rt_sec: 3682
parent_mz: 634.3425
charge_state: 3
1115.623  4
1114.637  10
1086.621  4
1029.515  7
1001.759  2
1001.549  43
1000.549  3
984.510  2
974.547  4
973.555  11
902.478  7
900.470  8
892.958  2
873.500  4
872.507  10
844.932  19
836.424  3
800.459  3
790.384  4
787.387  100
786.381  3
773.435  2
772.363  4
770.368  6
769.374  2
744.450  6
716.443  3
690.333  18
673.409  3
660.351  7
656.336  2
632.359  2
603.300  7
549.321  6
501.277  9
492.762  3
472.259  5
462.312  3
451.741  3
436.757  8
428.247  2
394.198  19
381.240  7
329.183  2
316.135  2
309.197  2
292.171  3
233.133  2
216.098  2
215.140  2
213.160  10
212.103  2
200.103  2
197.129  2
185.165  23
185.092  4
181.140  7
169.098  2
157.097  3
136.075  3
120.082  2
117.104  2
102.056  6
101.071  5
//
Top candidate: VLSR[Label:13C(6)]PNAQELPSMYQR[Label:13C(6)]
Probability: 99%
Calculated monoisotopic mass: 1900.0028 Da | Explained intensity: 81% | Bonds covered: 12 of 15 | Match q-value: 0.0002 | Protein's organism: Homo sapiens | Observed mass: 1900.006 Da
Fragment ions:
181.140,y1
309.197,y2
472.259,y3
603.300,y4
690.333,y5
787.387,y6
394.198,y6++
900.470,y7
1029.515,y8
844.932,y14++
213.160,b2
462.312,b4
673.409,b6
744.450,b7
872.507,b8
436.757,b8++
1001.549,b9
501.277,b9++
1114.637,b10
292.171,y2-NH3
769.374,y6-H2O
770.368,y6-NH3
836.424,y14-NH3++
892.958,y15-NH3++
428.247,b8-NH3++
984.510,b9-NH3
492.762,b9-NH3++
185.165,a2
973.555,a9
157.097,internal-PS-CO
185.092,internal-PS
200.103,internal-AQ
212.103,internal-PN
316.135,internal-PSM
101.071,imm. Q
102.056,imm. E
136.075,imm. Y

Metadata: Source organism: Homo sapiens. Conditions of this sample: strain: SNU-1; material: cells; health: stomach cancer; fraction: fraction 7. Protease for the digest: trypsin. The instrument in this experiment was Q Exactive; ions were fragmented by HCD.